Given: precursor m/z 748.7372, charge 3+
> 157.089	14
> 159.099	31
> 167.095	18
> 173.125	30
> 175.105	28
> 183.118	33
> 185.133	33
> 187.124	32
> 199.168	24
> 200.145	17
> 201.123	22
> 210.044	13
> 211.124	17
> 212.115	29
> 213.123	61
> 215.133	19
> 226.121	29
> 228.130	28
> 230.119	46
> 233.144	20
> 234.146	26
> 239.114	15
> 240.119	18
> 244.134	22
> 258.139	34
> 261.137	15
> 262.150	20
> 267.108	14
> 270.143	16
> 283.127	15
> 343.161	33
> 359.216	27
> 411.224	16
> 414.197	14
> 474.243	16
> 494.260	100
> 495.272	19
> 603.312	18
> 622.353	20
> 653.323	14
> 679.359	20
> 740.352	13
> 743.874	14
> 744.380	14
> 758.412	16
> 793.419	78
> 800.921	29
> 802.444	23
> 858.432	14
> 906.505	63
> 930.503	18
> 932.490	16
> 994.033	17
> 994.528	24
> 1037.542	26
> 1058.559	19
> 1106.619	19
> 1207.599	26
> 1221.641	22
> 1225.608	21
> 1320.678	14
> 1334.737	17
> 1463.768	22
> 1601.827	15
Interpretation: (cam)-LSSSIVHEIDSILGNKPYSK, moderate
Measured neutral mass: 2243.190 Da
Peak assignments: y4 (494.260), y7 (793.419), y8 (906.505), y14^2+ (800.921), y2 (234.146), b11-H2O (1207.599), y19^2+ (1037.542), y18^2+ 13C (994.528), y13 (1463.768), y11 (1221.641), b11 (1225.608), y5 (622.353), y10 (1106.619), y12 (1334.737), y18^2+ (994.033), b12-H2O (1320.678), b4-H2O (414.197)

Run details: Species sampled: Mus musculus. Sample conditions: extract: anti-Kv1.2 immunoprecipitate (CHAPS-solubilised). Proteolytic enzyme: trypsin. The measurements were made on Q Exactive.